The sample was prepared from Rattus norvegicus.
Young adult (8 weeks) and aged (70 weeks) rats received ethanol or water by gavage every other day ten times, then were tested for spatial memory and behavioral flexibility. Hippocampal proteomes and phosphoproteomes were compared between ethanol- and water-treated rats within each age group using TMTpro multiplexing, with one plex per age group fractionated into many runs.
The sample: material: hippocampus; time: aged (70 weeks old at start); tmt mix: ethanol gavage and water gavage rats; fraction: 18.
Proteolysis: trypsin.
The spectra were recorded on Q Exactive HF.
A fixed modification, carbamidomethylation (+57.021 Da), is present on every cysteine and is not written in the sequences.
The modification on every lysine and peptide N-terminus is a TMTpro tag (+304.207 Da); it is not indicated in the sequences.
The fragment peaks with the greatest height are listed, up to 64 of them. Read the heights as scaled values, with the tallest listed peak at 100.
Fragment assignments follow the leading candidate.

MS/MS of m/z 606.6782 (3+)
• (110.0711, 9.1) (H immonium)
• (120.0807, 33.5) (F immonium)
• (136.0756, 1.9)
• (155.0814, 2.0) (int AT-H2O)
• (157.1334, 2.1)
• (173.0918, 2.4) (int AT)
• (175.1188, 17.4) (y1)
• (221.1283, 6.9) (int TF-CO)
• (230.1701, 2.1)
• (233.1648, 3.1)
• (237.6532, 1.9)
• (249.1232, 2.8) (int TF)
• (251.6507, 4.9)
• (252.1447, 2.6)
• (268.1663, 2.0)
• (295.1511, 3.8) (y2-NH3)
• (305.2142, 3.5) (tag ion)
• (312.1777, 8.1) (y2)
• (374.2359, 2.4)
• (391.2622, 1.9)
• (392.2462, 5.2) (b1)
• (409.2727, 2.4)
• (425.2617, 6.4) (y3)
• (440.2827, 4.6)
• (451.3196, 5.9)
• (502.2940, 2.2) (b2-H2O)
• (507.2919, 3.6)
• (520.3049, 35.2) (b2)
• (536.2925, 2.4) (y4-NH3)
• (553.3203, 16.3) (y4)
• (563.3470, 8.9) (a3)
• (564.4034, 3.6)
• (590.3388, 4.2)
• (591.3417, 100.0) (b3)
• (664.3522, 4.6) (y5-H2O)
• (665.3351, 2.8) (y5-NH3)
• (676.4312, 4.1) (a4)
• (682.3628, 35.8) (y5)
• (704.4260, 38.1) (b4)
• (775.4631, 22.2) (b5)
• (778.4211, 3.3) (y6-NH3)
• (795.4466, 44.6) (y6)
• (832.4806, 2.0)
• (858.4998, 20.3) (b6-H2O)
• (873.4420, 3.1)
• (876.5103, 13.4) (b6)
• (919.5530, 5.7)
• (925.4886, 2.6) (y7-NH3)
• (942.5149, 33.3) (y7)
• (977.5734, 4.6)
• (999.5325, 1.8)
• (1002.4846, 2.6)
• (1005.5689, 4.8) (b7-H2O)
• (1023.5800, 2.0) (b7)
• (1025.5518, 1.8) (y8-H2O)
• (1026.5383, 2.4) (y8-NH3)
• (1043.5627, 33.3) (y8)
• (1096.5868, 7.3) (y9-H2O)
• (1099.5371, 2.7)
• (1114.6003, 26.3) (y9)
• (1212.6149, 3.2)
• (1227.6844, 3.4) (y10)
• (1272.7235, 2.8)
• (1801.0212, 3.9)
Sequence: SQALATFLEQLHR
Chance of being right: 99%
PTMs: only the fixed ones
Monoisotopic mass: 1817.0120 Da
Mass error: +0.4 ppm
Share of listed intensity explained: 88%
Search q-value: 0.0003
Measured neutral mass: 1817.013 Da
Order not shown by the fragments: none